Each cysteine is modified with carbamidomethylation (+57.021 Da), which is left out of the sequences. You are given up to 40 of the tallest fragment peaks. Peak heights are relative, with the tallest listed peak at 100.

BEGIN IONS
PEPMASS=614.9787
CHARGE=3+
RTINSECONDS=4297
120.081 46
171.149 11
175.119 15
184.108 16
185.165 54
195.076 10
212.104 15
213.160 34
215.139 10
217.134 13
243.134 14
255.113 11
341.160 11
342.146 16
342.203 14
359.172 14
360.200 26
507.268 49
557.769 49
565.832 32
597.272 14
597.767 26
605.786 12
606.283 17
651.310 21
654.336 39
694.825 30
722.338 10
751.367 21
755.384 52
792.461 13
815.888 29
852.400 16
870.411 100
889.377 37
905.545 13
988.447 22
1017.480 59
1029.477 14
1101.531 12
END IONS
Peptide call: VLELSAELVCLSHGCR
Assignment confidence: 99%
Mods: only the fixed ones
Molecular formula: C77H131N23O25S2
Mass error: +0.8 ppm
Intensity explained: 28%
Cleavages seen: 8 of 15
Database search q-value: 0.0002
Organism: Mus musculus
Order taken from the database: V1-L2, A6-E7, C10-C15
Labelled peaks: 175.119 [y1], 185.165 [a2], 213.160 [b2], 342.203 [b3], 651.310 [y11++], 694.825 [y12++], 751.367 [y13++], 815.888 [y14++], 889.377 [y7], 988.447 [y8], 1101.531 [y9]

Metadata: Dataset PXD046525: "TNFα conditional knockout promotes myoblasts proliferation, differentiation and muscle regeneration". The biological material was derived from Mus musculus. Sample conditions: material: primary myoblasts; genotype: floxed control (Tnf flox); time: 2 days differentiation; extract: cytoplasmic protein fraction. Digestion: trypsin. The mass spectrometer used was Orbitrap Exploris 480, with HCD as the fragmentation method.